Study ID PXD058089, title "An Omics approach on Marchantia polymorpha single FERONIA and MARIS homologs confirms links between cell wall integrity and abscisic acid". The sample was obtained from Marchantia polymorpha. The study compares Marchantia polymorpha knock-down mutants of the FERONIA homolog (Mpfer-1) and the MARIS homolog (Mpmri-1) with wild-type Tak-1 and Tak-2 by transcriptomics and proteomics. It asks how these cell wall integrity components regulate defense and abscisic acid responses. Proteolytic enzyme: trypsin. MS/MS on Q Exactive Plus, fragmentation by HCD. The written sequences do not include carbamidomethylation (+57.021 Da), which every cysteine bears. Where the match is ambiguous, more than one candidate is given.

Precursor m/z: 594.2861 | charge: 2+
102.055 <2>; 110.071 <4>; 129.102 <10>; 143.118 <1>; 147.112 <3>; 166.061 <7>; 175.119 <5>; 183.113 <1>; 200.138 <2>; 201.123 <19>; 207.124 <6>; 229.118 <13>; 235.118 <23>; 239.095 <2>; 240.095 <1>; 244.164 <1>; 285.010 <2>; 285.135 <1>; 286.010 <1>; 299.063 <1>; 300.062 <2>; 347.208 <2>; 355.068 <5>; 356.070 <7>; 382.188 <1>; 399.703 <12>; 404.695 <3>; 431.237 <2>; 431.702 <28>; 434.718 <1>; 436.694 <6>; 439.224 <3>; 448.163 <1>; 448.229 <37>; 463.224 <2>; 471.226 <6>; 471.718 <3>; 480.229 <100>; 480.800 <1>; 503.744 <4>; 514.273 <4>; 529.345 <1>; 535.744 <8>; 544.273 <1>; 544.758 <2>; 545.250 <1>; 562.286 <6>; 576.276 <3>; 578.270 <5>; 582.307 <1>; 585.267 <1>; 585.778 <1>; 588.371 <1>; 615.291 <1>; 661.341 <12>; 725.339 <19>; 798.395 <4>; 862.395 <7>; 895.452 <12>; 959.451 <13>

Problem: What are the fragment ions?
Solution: y1 +R at 175.12 | y3 +QQ at 431.24 | y4 +M[Oxidation] at 578.27 | y5 +F at 725.34 | y6 +H at 862.40 | y6++ at 431.70 | y7 +P at 959.45 | y7++ at 480.23 | b2 +VE at 229.12 | y4-CH4SO at 514.27 | y5-CH4SO at 661.34 | y6-CH4SO at 798.40 | y6-CH4SO++ at 399.70 | y7-CH4SO at 895.45 | y7-CH4SO++ at 448.23 | y7-NH3++ at 471.72 | y8-H2O++ at 535.74 | a2 at 201.12 | precursor-CH4SO++ at 562.29 | internal PH-CO at 207.12 | internal PH at 235.12 | internal HF at 285.14 | internal PHF at 382.19 | imm E at 102.06 | imm H at 110.07

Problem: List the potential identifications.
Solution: VEPHFM[Oxidation]QQR [99%]

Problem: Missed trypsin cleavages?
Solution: Missed cleavages: none.

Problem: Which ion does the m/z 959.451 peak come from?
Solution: m/z 959.451 is assigned as y7, that is, the last 7 residues (PHFMQQR), charge 1+.